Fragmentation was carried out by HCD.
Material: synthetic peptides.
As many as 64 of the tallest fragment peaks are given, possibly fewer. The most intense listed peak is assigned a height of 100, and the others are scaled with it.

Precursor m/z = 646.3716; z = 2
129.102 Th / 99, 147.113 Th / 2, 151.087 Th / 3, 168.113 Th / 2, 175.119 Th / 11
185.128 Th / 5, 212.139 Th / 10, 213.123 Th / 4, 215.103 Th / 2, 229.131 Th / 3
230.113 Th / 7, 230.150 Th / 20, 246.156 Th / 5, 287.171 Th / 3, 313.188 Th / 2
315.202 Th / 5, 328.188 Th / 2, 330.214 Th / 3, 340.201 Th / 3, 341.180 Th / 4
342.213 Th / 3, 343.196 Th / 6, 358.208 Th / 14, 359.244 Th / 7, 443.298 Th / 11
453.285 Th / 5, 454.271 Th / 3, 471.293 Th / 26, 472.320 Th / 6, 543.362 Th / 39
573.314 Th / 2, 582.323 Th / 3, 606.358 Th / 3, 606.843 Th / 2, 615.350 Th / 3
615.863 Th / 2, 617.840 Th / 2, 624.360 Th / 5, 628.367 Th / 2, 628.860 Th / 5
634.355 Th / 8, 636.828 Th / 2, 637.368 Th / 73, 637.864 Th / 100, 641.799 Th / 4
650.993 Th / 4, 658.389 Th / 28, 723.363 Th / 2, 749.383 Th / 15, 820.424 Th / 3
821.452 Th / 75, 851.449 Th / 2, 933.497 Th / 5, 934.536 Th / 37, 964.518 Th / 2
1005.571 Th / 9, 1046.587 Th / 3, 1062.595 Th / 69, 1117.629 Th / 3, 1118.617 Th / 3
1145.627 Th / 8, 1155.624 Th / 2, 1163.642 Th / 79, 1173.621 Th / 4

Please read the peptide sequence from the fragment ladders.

The precursor has m/z 646.3716 and charge 2+, which gives a neutral mass of 1290.729 Da.

With water plus a proton (19.018) as the starting point, the y ladder from the C-terminus reads:
y1 175.119: +156.101 = R
y2 246.156: +71.037 = A
y3 359.244: +113.088 = L/I
y4 472.320: +113.076 = L/I
y5 543.362: +71.042 = A
y6 658.389: +115.027 = D
y7 821.452: +163.063 = Y
y8 934.536: +113.084 = L/I
y9 1005.571: +71.035 = A
y10 1062.595: +57.024 = G
y11 1163.642: +101.047 = T
From the last y ion up to MH+: 128.09 = K

b ladder, starting at 1.007 for a proton, read from the N-terminus:
b2 230.150: +229.143 = tentatively K + T, order unknown
b3 287.171: +57.021 = G
b4 358.208: +71.037 = A
b5 471.293: +113.085 = L/I
b6 634.355: +163.062 = Y
b7 749.383: +115.028 = D
b8 820.424: +71.041 = A
b9 933.497: +113.073 = L/I
b10 1046.587: +113.090 = L/I
b11 1117.629: +71.042 = A
The gap from the last b ion to the whole peptide (MH+, less water) is 156.10, which corresponds to R

The peptide matched here is KTGAIYDAILAR; its mass is calculated as 1290.730 Da. The ladders do not distinguish L from I.

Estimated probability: 99%
Peak labels: y1 = 175.119 | internal AI = 185.128 | b2-H2O = 212.139 | b2-NH3 = 213.123 | y2-NH3 = 229.131 | internal TGA = 230.113 | b2 = 230.150 | y2 = 246.156 | b3 = 287.171 | a4 = 330.214 | b4-H2O = 340.201 | b4-NH3 = 341.180 | y3-NH3 = 342.213 | internal TGAI = 343.196 | b4 = 358.208 | y3 = 359.244 | a5 = 443.298 | b5-H2O = 453.285 | b5 = 471.293 | y4 = 472.320 | y5 = 543.362 | y11-H2O++ = 573.314 | y11++ = 582.323 | a6 = 606.358 | b6 = 634.355 | parent-H2O++ = 637.368 | parent-NH3++ = 637.864 | y6 = 658.389 | b7 = 749.383 | b8 = 820.424 | y7 = 821.452 | b9 = 933.497 | y8 = 934.536 | y9 = 1005.571 | b10 = 1046.587 | y10 = 1062.595 | b11 = 1117.629 | y11-H2O = 1145.627 | y11 = 1163.642